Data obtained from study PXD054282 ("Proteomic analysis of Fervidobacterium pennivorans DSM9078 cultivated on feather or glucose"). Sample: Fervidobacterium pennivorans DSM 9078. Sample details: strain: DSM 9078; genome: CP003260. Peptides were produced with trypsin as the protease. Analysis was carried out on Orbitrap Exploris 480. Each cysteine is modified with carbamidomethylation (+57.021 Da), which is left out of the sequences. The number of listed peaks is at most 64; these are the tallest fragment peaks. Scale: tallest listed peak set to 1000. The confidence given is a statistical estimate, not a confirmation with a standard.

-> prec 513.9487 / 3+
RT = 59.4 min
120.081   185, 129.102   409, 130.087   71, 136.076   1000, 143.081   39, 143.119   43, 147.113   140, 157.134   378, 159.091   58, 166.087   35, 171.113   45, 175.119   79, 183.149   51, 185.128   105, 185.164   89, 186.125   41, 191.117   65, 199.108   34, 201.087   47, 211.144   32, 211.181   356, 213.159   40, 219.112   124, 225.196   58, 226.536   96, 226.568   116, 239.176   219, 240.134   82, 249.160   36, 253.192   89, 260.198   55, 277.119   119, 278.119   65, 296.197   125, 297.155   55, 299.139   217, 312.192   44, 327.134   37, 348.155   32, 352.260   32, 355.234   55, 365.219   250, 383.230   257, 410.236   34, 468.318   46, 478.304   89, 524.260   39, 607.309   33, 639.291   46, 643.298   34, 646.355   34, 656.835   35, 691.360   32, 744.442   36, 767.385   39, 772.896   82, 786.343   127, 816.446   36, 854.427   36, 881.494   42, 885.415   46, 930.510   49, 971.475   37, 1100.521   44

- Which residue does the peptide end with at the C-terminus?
  That is arginine (R).

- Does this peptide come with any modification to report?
  No, none.

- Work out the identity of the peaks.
  136.076: imm(Y)
120.081: imm(F)
175.119: y1
159.091: imm(W)
639.291: y4
1100.521: y8
524.260: y3
767.385: y5
971.475: y7
656.835: y10++
607.309: y9++
211.144: b2-NH3

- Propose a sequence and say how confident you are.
  KVVLEGFKDYWR
Probability correct: 99%
Not ruled out: n/a

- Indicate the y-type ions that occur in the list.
  y1, y3, y4, y5, y7, y8, y9 and y10.